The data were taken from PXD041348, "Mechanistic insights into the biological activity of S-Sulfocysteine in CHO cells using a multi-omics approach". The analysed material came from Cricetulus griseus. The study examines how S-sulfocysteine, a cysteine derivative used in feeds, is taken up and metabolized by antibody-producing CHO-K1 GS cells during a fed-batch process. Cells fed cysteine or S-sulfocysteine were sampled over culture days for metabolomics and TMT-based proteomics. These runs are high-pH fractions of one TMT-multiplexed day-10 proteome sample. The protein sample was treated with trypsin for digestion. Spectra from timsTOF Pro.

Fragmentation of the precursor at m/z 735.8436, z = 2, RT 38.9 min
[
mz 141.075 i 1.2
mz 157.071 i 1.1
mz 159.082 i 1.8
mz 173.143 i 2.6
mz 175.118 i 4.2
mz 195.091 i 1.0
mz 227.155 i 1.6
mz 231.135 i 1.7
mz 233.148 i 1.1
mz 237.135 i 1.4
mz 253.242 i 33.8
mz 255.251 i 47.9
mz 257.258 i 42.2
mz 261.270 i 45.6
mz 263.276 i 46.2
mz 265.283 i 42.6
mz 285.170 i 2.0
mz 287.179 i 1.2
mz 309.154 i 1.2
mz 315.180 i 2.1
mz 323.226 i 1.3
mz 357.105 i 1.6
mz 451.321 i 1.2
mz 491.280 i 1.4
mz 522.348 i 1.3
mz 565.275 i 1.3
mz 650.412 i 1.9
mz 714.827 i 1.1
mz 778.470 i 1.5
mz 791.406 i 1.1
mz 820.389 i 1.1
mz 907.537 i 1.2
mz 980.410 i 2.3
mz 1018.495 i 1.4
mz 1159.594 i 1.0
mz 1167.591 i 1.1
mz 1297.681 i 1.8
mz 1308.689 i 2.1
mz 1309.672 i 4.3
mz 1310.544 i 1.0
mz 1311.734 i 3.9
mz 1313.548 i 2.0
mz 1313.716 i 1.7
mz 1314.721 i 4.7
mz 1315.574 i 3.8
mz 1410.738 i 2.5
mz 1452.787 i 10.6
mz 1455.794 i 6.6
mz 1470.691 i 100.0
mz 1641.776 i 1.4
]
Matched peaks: no assignments
Putative peptide: no confident match
Neutral mass: 1469.673 Da